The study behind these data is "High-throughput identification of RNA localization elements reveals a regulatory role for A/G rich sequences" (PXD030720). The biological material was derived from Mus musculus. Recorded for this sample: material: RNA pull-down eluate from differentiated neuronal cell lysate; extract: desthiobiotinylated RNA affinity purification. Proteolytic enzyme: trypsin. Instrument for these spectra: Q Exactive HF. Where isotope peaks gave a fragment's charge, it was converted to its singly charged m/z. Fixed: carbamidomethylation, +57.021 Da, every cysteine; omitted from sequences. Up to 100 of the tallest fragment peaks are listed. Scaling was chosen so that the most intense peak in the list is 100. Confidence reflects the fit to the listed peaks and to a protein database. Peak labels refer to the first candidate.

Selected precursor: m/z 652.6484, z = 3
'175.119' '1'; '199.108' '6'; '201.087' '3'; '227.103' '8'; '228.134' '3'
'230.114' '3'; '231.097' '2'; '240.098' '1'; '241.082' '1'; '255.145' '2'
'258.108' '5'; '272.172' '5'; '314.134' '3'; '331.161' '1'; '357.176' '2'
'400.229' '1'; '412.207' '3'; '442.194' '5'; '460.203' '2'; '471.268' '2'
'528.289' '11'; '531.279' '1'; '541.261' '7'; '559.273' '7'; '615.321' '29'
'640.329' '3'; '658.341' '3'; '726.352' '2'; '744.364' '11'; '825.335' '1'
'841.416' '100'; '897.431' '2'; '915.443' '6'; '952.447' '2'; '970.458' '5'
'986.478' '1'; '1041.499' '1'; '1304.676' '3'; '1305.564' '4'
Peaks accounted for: y1 +R at 175.12 | y2 +P at 272.17 | y3 +Q at 400.23 | y4 +A at 471.27 | y5 +G at 528.29 | y6 +S at 615.32 | y7 +E at 744.36 | y8 +P at 841.42 | y9 +E at 970.46 | y10 +A at 1041.50 | b2 +ET at 231.10 | b4 +TQ at 460.20 | b5 +V at 559.27 | b6 +V at 658.34 | b8 +QE at 915.44 | b9 +A at 986.48 | y2-NH3 at 255.15 | y7-H2O at 726.35 | y8-H2O^2 at 412.21 | y9-H2O at 952.45 | b3-H2O at 314.13 | b4-H2O at 442.19 | b5-H2O at 541.26 | b6-H2O at 640.33 | b8-H2O at 897.43 | a5 at 531.28 | internal-EP-CO at 199.11 | internal-EA at 201.09 | internal-EP at 227.10 | internal-QV at 228.13 | internal-TQ at 230.11 | internal-QE-H2O at 240.10 | internal-QE at 258.11 | internal-TTQ at 331.16 | internal-VQE at 357.18
Likeliest peptide: ETTQVVQEAEPESGAQPR
How sure: near certain, 99%
Also possible: -
Error: +0.1 ppm; Matched intensity: 96%; Bond coverage: 14 of 17